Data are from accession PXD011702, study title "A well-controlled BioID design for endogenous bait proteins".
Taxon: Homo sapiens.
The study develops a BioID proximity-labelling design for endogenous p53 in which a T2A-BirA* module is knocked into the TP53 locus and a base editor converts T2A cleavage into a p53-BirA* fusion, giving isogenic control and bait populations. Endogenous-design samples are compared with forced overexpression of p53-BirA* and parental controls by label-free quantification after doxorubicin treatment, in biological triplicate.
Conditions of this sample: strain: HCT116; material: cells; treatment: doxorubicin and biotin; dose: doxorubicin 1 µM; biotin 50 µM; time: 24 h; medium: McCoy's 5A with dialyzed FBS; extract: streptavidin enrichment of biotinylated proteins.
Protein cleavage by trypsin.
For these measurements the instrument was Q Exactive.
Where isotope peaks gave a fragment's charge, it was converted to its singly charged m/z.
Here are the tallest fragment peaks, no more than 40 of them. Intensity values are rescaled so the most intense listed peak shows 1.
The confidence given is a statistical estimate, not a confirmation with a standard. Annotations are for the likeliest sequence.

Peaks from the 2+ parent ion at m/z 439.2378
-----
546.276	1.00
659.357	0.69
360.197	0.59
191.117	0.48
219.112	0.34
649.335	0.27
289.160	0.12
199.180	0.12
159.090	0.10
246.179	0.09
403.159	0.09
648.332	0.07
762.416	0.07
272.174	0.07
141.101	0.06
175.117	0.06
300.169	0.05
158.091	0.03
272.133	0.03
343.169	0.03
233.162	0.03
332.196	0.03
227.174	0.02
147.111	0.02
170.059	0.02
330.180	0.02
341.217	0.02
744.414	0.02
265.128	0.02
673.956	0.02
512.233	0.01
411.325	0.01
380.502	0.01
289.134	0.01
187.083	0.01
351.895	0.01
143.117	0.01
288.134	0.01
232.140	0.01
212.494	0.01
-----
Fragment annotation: y1+ +R at 175.12; y2+ +G at 232.14; y3+ +G at 289.16; y4+ +A at 360.20; y5+ +W at 546.28; y6+ +L at 659.36; y6++ at 330.18; b2+ +AF at 219.11; b3+ +L at 332.20; y1-NH3+ at 158.09; y3-NH3+ at 272.13; y4-NH3+ at 343.17; y5-NH3++ at 265.13; a2+ at 191.12; int LW-CO at 272.17; int LW at 300.17; imm W at 159.09
Peptide: AFLWAGGR (confidence 99%)
Modifications: none; Monoisotopic mass: 876.4606 Da; Matched intensity: 78%; Bonds covered: 6 of 7; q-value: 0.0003; Protein match: Heterogeneous nuclear ribonucleoprotein U (HNRNPU, Q00839); Location: 317-324; Precursor neutral mass: 876.461 Da; Peptide ends: one end was not made by the enzyme